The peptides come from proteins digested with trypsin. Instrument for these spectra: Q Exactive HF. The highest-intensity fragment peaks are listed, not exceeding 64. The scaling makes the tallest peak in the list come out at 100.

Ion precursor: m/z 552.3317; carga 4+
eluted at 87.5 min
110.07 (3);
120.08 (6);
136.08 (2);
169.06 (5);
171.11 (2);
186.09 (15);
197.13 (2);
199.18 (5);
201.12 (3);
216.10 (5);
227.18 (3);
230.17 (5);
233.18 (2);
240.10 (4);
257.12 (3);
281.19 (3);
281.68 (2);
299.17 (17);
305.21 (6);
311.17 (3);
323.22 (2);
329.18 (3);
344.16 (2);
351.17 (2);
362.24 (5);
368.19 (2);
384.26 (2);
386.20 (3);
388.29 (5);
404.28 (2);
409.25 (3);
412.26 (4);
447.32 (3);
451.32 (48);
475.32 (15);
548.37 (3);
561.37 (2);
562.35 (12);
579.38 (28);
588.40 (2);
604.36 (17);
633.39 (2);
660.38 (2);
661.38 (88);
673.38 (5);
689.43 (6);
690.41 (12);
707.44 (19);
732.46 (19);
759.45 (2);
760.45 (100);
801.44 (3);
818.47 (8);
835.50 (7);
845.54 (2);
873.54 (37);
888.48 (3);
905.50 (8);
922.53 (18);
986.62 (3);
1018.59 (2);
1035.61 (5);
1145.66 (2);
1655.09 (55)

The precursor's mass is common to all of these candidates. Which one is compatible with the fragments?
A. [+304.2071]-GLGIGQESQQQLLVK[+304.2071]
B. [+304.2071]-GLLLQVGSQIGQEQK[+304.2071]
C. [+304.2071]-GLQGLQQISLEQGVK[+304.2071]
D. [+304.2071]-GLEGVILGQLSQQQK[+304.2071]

[+304.2071]-GLEGVILGQLSQQQK[+304.2071], choice D. b and y ions matched to peaks: 3 for A, 5 for B, 3 for C and 13 for D.

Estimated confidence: secure, 99%
Ion assignments: [(171.11, "LG internal"), (186.09, "GQ internal"), (199.18, "IL-CO internal"), (201.12, "LS internal"), (216.10, "SQ internal"), (227.18, "IL internal"), (257.12, "QQ internal"), (281.68, "y2-NH3++"), (299.17, "LGQ internal"), (305.21, "whole tag"), (311.17, "QLS-H2O internal"), (329.18, "QLS internal"), (344.16, "SQQ internal"), (362.24, "b1"), (386.20, "GQLS internal"), (412.26, "ILGQ internal"), (447.32, "a2"), (451.32, "y1"), (475.32, "b2"), (561.37, "y2-H2O"), (562.35, "y2-NH3"), (579.38, "y2"), (604.36, "b3"), (633.39, "a4"), (661.38, "b4"), (689.43, "y3-H2O"), (690.41, "y3-NH3"), (707.44, "y3"), (732.46, "a5"), (760.45, "b5"), (818.47, "y4-NH3"), (835.50, "y4"), (845.54, "a6"), (873.54, "b6"), (905.50, "y5-NH3"), (922.53, "y5"), (986.62, "b7"), (1018.59, "y6-NH3"), (1035.61, "y6"), (1145.66, "y7-H2O")]